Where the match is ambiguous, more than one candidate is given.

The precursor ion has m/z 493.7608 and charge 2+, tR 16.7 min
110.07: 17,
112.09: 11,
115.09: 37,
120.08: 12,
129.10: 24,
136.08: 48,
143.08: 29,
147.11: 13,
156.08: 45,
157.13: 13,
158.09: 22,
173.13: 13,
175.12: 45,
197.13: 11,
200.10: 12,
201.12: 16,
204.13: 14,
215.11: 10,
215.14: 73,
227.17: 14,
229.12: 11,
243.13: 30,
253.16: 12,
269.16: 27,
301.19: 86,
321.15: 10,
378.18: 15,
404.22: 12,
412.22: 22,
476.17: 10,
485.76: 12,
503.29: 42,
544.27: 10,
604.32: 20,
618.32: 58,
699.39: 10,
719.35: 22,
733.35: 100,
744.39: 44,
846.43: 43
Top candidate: LESLDQPGK - 99%
Theoretical neutral mass: 985.5080 Da | Precursor error: -1.0 ppm | Intensity explained: 29% | Cleavages seen: 5 of 8 | Neutral mass: 985.507 Da | Order not fixed by the main ion series: L1-E2, S3-L4, D5-Q6
Explained peaks:
* 129.10 = y1-H2O
* 147.11 = y1
* 204.13 = y2
* 215.14 = a2
* 243.13 = b2
* 301.19 = y3
* 412.22 = y4-NH3
* 544.27 = y5
* 744.39 = y7

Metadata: Digestion was done with trypsin. Precursors were fragmented using HCD; instrument: Q Exactive.